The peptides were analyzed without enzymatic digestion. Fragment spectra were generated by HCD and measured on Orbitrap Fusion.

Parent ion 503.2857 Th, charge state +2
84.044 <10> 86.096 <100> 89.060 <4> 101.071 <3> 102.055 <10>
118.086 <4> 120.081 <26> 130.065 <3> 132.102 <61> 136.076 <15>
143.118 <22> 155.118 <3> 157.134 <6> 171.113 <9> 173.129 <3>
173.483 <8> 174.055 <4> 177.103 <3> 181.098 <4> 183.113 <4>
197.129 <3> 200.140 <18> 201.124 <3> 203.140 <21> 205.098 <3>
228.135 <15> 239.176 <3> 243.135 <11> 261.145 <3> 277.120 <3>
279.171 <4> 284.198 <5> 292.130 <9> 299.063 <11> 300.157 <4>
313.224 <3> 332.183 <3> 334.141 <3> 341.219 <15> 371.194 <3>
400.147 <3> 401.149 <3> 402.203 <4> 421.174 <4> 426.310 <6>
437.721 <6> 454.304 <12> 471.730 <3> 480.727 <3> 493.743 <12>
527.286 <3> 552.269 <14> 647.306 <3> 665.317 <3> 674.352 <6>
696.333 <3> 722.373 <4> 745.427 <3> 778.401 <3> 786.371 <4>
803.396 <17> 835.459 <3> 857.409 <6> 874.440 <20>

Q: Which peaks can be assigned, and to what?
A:
E-H2O immonium: 84.04
L/I immonium: 86.10
Q immonium: 101.07
E immonium: 102.06
y1: 132.10
Y immonium: 136.08
a2: 143.12
b2: 171.11
y2-H2O: 243.14
y2: 261.15
b3: 284.20
int YQ: 292.13
a4: 313.22
b4: 341.22
y3-H2O: 371.19
int YQE: 421.17
a5: 426.31
b5: 454.30
y4: 552.27
y6: 722.37
b7: 745.43
y7: 835.46

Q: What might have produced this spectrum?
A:
1. GLLGIYQEL (0.99)
Further peaks fit a co-eluting peptide: NLIEGFEAL (2+, m/z 503.27): y2 203.14, b2 228.14, y3 332.18, b5 527.29, y6 665.32, b6 674.35, y7 778.40, b7 803.40, b8 874.44